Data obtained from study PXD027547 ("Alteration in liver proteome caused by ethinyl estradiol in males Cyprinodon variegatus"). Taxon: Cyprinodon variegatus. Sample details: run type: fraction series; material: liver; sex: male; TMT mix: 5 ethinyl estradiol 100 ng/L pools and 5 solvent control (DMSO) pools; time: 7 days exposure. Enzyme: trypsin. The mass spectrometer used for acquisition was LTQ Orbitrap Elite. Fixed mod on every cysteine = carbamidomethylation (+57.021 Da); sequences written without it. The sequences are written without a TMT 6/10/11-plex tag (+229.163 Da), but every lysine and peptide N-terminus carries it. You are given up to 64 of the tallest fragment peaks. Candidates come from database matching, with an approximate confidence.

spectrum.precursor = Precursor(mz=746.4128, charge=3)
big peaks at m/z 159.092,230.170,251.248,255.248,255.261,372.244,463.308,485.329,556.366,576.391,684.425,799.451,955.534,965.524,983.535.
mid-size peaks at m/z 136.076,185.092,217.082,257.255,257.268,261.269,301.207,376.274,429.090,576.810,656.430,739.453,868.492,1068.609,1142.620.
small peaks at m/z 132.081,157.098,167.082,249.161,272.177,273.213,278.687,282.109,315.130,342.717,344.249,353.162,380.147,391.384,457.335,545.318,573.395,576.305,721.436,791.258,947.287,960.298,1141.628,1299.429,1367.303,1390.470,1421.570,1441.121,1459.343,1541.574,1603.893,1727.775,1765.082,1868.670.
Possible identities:
- AALAQDPSWISEYISK, probability 99%
Formula: C97[13C]8H163N21[15N]2O30; Calculated mass: 2236.2145 Da; Matched intensity: 73%; Bonds covered: 14 of 15; Protein: Nipsnap homolog 3A (C. elegans) (A0A3Q2DSA3); Position in protein: 103-118; Stretches of unproven order: P7-S8
Identified fragments: imm Y 136.076, internal-PS-CO 157.098, imm W 159.092, internal-PS-H2O 167.082, internal-PS 185.092, internal-SE 217.082, tag ion 230.170, a1 273.213, b1 301.207, internal-AQD 315.130, a2 344.249, b2 372.244, y1 376.274, internal-SEY 380.147, a3 457.335, y2 463.308, b3 485.329, b4 556.366, y3 576.391, a5 656.430, b5 684.425, y4-H2O 721.436, y4 739.453, b6 799.451, y5 868.492, y6 955.534, b8-H2O 965.524, b8 983.535, y7 1068.609